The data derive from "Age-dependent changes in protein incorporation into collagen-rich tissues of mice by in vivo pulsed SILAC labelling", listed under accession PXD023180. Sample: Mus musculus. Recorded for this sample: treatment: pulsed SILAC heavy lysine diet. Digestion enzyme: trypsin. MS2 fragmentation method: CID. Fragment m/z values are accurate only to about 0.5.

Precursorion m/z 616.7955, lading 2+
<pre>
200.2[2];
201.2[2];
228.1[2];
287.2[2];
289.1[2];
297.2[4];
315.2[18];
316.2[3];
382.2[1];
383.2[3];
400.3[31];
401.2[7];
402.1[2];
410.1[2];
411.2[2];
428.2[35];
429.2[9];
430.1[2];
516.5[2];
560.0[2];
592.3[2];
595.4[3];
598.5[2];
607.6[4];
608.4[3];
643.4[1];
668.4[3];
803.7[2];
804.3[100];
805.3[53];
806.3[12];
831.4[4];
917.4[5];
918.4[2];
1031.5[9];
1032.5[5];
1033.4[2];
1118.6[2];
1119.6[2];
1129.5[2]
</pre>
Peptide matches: no reliable match